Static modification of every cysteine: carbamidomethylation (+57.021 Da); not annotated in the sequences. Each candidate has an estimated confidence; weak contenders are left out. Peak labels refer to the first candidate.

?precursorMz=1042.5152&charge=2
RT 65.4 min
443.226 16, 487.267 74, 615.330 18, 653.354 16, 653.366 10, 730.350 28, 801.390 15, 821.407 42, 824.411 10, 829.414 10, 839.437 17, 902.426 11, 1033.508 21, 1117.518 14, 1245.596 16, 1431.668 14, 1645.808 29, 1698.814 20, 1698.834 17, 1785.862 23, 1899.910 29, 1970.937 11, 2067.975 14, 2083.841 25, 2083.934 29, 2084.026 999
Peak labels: {"487.267": "y4", "615.330": "y5", "730.350": "y6", "801.390": "y7", "902.426": "y8", "1117.518": "y10", "1245.596": "y11", "1431.668": "y12", "821.407": "y14^2+", "1698.814": "y15", "1785.862": "y16", "1899.910": "y17", "1970.937": "y18", "443.226": "b5", "653.366": "b7", "839.437": "b8", "1033.508": "prec-H2O^2+", "2084.026": "prec"}
Putative peptide: IANSGPLWQNTTADQPGWK (99%)
Theoretical neutral mass: 2083.0123 Da
Precursor error: +1.7 ppm
Bond coverage: 13 of 18
Protein: Tail fiber protein (A0A6M4B7C7)
Neutral mass: 2083.016 Da
Stretches of unproven order: P6-L7, N10-T11, P16-K19

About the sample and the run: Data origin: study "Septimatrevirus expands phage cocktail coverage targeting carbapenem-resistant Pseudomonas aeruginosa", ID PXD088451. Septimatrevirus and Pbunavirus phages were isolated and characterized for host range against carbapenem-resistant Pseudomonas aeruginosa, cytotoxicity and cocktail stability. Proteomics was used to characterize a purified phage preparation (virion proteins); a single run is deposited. Digestion protease: trypsin. MS used: timsTOF HT.